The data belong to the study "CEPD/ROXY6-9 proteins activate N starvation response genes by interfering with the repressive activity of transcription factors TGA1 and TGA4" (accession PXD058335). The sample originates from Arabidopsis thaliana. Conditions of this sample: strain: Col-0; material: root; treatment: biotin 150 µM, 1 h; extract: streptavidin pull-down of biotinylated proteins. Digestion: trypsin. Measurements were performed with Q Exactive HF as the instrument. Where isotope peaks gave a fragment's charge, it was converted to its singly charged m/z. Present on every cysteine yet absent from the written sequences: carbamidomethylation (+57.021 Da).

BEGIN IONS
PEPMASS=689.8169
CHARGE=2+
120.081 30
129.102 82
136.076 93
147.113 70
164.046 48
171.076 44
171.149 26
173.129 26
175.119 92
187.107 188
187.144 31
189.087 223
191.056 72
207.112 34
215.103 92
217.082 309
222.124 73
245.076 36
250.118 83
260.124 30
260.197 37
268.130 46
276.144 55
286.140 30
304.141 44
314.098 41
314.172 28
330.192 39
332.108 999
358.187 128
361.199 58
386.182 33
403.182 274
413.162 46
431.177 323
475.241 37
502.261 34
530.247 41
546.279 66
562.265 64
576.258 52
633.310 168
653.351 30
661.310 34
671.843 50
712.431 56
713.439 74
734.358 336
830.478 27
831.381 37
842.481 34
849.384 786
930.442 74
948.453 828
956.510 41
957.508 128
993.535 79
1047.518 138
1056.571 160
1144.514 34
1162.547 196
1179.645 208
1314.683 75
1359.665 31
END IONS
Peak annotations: 175.119: y1+, 361.199: y2+, 475.241: y3+, 546.279: y4+, 633.310: y5+, 734.358: y6+, 849.384: y7+, 948.453: y8+, 1047.518: y9+, 1162.547: y10+, 217.082: b2+, 332.108: b3+, 431.177: b4+, 530.247: b5+, 831.381: y7-H2O+, 930.442: y8-H2O+, 314.098: b3-H2O+, 413.162: b4-H2O+, 189.087: a2+, 403.182: a4+, 187.107: internal-DV-CO, 215.103: internal-DV, 245.076: internal-ED, 260.124: internal-TSA, 314.172: internal-DVV
ID: SEDVVDTSANWR, probability 99%
Formula: C57H87N17O23
Calculated mass: 1377.6161 Da
Share of listed intensity explained: 70%
Precursor neutral mass: 1377.619 Da
Order taken from the database: S1-E2